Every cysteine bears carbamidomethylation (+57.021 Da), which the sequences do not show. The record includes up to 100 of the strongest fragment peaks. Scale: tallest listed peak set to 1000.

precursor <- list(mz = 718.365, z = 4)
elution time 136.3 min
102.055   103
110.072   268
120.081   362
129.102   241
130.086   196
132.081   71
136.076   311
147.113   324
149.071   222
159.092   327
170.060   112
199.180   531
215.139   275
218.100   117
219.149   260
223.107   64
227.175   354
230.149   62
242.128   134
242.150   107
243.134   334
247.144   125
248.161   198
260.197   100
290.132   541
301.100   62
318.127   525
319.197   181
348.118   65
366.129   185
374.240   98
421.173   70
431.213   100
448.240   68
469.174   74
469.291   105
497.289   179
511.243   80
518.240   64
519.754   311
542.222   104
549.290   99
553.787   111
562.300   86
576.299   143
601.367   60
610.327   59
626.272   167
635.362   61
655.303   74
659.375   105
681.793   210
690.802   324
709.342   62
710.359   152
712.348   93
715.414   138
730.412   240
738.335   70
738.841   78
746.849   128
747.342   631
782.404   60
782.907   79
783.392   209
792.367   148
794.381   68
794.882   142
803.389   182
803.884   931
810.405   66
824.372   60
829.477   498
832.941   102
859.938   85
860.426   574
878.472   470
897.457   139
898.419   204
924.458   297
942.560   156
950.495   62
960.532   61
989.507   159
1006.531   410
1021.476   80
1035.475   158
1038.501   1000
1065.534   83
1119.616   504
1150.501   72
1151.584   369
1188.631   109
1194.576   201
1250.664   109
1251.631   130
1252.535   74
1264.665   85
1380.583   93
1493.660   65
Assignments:
ion	m/z
y1+ +K	147.113
y2+ +T	248.161
y3+ +A	319.197
y4+ +E	448.240
y5+ +T	549.290
y6+ +Y	712.348
y7+ +A	783.392
y8+ +N(+0.98)	898.419
y9+ +H	1035.475
y9++	518.240
y10+ +D	1150.501
y11++ +T	626.272
y12+ +E	1380.583
y12++	690.802
y13++ +I	747.342
y14++ +I	803.884
y15++ +I	860.426
b2+ +FV	247.144
b4+ +IH	497.289
b8+	924.458
b9+ +N	1038.501
b9++	519.754
b10+ +L	1151.584
b10++	576.299
b11+ +I	1264.665
y1-H2O+	129.102
y1-NH3+	130.086
y2-H2O+	230.149
y4-NH3+	431.213
y12-H2O++	681.793
y13-H2O++	738.335
y14-H2O++	794.882
b9-NH3+	1021.476
b9-NH3++	511.243
a2+	219.149
a4+	469.291
int(LI-CO)	199.180
int(IE-CO)	215.139
int(LI)	227.175
int(IE)	243.134
int(PESNN)	542.222
int(PESNNL)	655.303
immonium E	102.055
immonium H	110.072
immonium F	120.081
immonium Y	136.076
y13-H2O++ isotope	738.841
Peptide: FVIHPESNNLIIIETDHN(+0.98)AYTEATK (0.99)
Modified residues: deamidation on N18; Protein: Splicing factor 3B subunit 3 (SF3B3, Q15393); Protein positions: 788-812; Protein's organism: Homo sapiens

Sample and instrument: The origin of the sample is Homo sapiens. The sample: method: Q Exactive, LC-MS/MS. Proteolysis was carried out with trypsin. These are HCD spectra.